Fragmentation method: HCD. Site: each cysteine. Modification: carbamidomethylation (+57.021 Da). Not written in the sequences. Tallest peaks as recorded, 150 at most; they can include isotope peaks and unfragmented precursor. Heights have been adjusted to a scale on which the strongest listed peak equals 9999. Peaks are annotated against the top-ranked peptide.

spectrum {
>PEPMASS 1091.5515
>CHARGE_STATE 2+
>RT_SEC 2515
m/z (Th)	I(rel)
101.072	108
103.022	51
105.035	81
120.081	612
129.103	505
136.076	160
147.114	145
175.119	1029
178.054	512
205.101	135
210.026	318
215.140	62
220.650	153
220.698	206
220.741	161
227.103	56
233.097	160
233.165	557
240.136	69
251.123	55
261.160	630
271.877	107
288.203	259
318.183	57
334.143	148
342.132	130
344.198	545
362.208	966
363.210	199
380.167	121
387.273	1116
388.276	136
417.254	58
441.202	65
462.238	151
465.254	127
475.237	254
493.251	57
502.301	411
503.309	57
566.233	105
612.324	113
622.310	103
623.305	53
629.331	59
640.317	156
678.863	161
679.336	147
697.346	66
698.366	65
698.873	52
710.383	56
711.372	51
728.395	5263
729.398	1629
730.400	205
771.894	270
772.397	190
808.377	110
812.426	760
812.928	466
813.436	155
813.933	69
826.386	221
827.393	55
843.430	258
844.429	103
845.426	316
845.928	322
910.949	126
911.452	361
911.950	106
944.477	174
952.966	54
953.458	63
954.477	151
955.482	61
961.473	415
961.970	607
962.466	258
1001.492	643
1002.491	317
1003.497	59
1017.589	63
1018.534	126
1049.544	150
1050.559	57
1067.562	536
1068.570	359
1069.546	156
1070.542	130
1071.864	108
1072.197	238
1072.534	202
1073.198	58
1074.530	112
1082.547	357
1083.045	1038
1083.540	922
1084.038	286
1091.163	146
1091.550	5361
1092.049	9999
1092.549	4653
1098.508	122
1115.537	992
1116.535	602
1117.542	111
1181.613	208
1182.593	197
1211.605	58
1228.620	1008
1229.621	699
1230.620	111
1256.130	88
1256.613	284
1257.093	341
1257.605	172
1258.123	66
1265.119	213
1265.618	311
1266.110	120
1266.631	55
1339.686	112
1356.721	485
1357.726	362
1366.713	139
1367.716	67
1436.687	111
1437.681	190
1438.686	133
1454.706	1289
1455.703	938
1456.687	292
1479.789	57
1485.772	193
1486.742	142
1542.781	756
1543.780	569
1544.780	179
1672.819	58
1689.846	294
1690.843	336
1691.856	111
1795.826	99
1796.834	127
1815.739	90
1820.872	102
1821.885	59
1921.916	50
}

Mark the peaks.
[(120.081, "F immonium"), (175.119, "y1"), (205.101, "internal TM-CO"), (215.140, "internal LT"), (227.103, "internal PE"), (233.097, "internal TM"), (233.165, "a2"), (261.160, "b2"), (288.203, "y2"), (334.143, "internal FGE"), (342.132, "internal DPE"), (344.198, "b3-H2O"), (362.208, "b3"), (363.210, "b3+i"), (380.167, "internal TMF"), (387.273, "y3"), (388.276, "y3+i"), (441.202, "internal PEDV"), (462.238, "internal FGEK"), (465.254, "a4"), (475.237, "b4-H2O"), (493.251, "b4"), (502.301, "y4"), (503.309, "y4+i"), (612.324, "a5"), (622.310, "b5-H2O"), (640.317, "b5"), (678.863, "y12²⁺"), (679.336, "b6-H2O"), (697.346, "b6"), (710.383, "y6-H2O"), (711.372, "y6-NH3"), (728.395, "y6"), (729.398, "y6+i"), (730.400, "y6+2i"), (771.894, "y14²⁺"), (772.397, "y14²⁺+i"), (808.377, "b7-H2O"), (826.386, "b7"), (827.393, "b7+i"), (843.430, "y7"), (844.429, "y7+i"), (845.426, "y15²⁺"), (845.928, "y15²⁺+i"), (910.949, "y16²⁺"), (944.477, "y8"), (952.966, "y17-NH3²⁺"), (954.477, "b8"), (955.482, "b8+i"), (961.473, "y17²⁺"), (961.970, "y17²⁺+i"), (962.466, "y17²⁺+2i"), (1001.492, "y9"), (1002.491, "y9+i"), (1003.497, "y9+2i"), (1049.544, "b9-H2O"), (1067.562, "b9"), (1068.570, "b9+i"), (1082.547, "precursor-H2O²⁺"), (1083.045, "precursor-NH3²⁺"), (1083.540, "precursor-NH3²⁺+i"), (1084.038, "precursor-NH3²⁺+2i"), (1091.550, "precursor²⁺"), (1092.049, "precursor²⁺+i"), (1092.549, "precursor²⁺+2i"), (1098.508, "y10-NH3"), (1115.537, "y10"), (1116.535, "y10+i"), (1117.542, "y10+2i"), (1181.613, "b10"), (1211.605, "y11-NH3"), (1228.620, "y11"), (1229.621, "y11+i"), (1230.620, "y11+2i"), (1339.686, "b12"), (1356.721, "y12"), (1357.726, "y12+i"), (1436.687, "b13-H2O"), (1437.681, "b13-NH3"), (1438.686, "b13-NH3+i"), (1454.706, "b13"), (1455.703, "b13+i"), (1485.772, "y13"), (1542.781, "y14"), (1543.780, "y14+i"), (1544.780, "y14+2i"), (1672.819, "y15-NH3"), (1689.846, "y15"), (1690.843, "y15+i"), (1691.856, "y15+2i"), (1795.826, "b16"), (1796.834, "b16+i"), (1820.872, "y16"), (1821.885, "y16+i")]

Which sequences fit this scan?
FLTMFGEKLNGTDPEDVIR (confident)

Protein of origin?
Myosin regulatory light polypeptide 9 (MYL9, P24844), residues 86 to 104 (not unique: other genes encoding it, 2).

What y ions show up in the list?
y1, y2, y3, y4, y6, y7, y8, y9, y10, y11, y12, y13, y14, y15, y16 and y17.

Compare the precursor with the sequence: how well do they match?
Since the calculated m/z is 1091.5461, the error works out to +5.0 ppm.

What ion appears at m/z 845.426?
The ion observed at m/z 845.426 is y15²⁺. It represents the last 15 residues (FGEKLNGTDPEDVIR), charge 2+.